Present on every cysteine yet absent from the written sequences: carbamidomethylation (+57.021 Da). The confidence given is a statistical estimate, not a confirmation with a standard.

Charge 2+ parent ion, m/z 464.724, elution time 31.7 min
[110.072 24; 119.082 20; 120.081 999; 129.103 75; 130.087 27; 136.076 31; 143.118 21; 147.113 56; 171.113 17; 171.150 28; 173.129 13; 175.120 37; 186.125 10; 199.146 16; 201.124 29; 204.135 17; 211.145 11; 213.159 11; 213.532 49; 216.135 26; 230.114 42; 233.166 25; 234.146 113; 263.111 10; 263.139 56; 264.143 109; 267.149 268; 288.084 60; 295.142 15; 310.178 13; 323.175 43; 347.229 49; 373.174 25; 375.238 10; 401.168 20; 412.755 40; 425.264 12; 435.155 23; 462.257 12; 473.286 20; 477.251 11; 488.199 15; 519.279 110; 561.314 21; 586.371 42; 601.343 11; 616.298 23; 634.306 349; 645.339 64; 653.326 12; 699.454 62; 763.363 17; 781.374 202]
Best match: FFDGDLSK (confident)
Calculated mass: 927.4338 Da
Matched intensity: 73%
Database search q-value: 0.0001
Species: Danio rerio
Precursor neutral mass: 927.433 Da
Order taken from the database: none
Annotated peaks: {"120.081": "immonium F", "634.306": "y6", "267.149": "a2", "781.374": "y7", "234.146": "y2", "519.279": "y5", "129.103": "y1-H2O", "288.084": "internal-DGD", "147.113": "y1", "347.229": "y3", "201.124": "internal-LS", "130.087": "y1-NH3", "216.135": "y2-H2O", "373.174": "internal-GDLS", "616.298": "y6-H2O", "435.155": "internal-FDGD", "401.168": "internal-DGDL", "763.363": "y7-H2O", "295.142": "b2", "173.129": "internal-LS-CO", "462.257": "y4"}

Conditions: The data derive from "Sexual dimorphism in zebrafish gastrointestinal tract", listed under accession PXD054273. The sample was sourced from Danio rerio. The proteins had been digested by trypsin. The instrument was Q Exactive HF, and the fragmentation method was HCD.